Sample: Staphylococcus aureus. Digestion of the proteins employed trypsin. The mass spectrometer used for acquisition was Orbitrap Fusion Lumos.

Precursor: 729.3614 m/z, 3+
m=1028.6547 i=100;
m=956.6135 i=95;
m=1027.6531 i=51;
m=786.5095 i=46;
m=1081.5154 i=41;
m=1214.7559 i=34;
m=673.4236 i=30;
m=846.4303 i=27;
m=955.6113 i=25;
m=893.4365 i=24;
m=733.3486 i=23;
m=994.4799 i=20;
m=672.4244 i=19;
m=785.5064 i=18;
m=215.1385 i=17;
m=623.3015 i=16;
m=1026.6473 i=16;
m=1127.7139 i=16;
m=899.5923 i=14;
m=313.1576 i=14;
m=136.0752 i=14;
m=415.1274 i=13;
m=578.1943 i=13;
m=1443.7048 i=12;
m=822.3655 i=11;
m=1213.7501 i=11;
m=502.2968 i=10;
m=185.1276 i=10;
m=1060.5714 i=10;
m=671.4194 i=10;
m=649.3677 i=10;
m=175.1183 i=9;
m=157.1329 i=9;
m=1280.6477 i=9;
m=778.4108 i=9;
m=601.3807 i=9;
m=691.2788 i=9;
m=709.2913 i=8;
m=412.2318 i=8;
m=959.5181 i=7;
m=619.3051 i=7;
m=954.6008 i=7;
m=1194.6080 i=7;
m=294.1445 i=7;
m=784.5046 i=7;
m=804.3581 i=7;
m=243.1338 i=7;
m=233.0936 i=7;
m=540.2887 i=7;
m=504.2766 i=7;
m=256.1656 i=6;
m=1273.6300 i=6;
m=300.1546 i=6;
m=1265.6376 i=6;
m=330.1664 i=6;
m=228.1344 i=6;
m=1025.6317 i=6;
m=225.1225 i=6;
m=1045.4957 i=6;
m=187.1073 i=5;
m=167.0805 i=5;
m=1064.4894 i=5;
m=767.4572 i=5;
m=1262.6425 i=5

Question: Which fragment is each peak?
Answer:
  502.30 y4
  649.37 y5 +F
  778.41 y6 +E
  893.44 y7 +D
  994.48 y8 +T
  1081.52 y9 +S
  1194.61 y10 +L
  1265.64 y11 +A
  709.29 b6
  822.37 b7 +I
  1064.49 y9-NH3
  415.13 b4-H2O
  578.19 b5-H2O
  691.28 b6-H2O
  804.36 b7-H2O
  233.09 a2
  136.08 imm. Y

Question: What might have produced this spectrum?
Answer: EMGDYLIVALSTDEFNQIK (0.99)

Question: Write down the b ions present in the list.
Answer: b6 and b7.

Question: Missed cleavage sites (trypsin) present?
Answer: No.

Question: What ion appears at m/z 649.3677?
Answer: m/z 649.3677 corresponds to y5, i.e. the last 5 residues (FNQIK), charge 1+.